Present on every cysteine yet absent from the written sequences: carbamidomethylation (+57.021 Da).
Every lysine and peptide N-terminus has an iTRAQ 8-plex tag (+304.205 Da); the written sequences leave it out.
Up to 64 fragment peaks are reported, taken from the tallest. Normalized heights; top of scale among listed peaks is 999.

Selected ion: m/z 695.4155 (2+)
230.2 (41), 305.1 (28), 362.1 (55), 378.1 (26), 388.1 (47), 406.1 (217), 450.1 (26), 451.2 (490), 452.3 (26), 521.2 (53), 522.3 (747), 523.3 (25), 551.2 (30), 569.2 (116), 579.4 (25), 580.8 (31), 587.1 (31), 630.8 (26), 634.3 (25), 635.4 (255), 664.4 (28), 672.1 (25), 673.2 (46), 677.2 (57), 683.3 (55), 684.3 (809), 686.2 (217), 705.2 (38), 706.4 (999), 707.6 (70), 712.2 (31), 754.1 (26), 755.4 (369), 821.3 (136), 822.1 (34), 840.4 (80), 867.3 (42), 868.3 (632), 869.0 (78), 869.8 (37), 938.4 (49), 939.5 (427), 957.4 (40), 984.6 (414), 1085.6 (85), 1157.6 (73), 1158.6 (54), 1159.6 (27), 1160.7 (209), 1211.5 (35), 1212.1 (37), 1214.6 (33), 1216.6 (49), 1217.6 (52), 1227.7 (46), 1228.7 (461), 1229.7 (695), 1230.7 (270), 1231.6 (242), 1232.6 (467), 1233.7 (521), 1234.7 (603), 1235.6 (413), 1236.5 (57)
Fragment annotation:
a1 378.1
b1 406.1
y1 451.2
y1 isotope 452.3
y2 522.3
y2 isotope 523.3
b2-18 551.2
b2 569.2
y3 635.4
b3 684.3
precursor-18^2 686.2
y4 706.4
b4 755.4
y5 821.3
y5 isotope 822.1
a5 840.4
b5 868.3
b6 939.5
y6 984.6
Ranking: {"TYDAIAK": "very strong"}
Calculated monoisotopic mass: 1388.8125 Da
Mass error: +2.8 ppm
Share of listed intensity explained: 53%
Bond coverage: 6 of 6
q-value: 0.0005
Protein: Glycerol-1-phosphate phosphohydrolase 1 (GPP1, P41277)
Position in protein: 58-64
Protein's organism: Saccharomyces cerevisiae
Observed mass: 1388.816 Da

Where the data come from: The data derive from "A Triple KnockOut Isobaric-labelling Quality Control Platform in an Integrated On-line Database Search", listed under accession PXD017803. Biological source: Saccharomyces cerevisiae. The digesting enzyme was trypsin. These are CID spectra. Expect fragment mass errors of up to 0.5 m/z.